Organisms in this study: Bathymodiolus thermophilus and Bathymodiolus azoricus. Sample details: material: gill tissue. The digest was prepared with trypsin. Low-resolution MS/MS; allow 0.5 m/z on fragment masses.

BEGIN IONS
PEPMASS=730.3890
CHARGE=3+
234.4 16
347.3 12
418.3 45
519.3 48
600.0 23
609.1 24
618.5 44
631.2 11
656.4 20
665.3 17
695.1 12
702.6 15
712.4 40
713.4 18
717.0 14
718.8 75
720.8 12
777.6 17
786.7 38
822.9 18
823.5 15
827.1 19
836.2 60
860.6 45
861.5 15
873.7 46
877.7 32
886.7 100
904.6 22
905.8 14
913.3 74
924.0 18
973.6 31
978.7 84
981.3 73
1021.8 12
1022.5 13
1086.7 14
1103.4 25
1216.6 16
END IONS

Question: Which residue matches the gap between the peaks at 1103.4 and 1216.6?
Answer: Observed difference: 113.2. Matching residue: leucine or isoleucine (L/I). Residue mass: 113.1.

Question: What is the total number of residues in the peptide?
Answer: The peptide is 21 residues long.

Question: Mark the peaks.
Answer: 347.3 [y3], 418.3 [y4], 519.3 [y5], 618.5 [y6], 860.6 [y8], 973.6 [y9], 1086.7 [y10], 822.9 [y16^2+], 873.7 [y17^2+], 924.0 [y18^2+], 981.3 [y19^2+], 1103.4 [b11], 1216.6 [b12], 609.1 [b12^2+], 665.3 [b13^2+], 786.7 [b15^2+], 836.2 [b16^2+], 886.7 [b17^2+], 978.7 [b19^2+], 600.0 [b12-H2O^2+], 656.4 [b13-H2O^2+], 720.8 [b14-H2O^2+], 777.6 [b15-H2O^2+], 827.1 [b16-H2O^2+], 877.7 [b17-H2O^2+], 913.3 [b18-H2O^2+], 861.5 [y8 13C]

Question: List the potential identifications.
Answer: {"DLNTTGDSAEVIIELVTAISK": "99%"}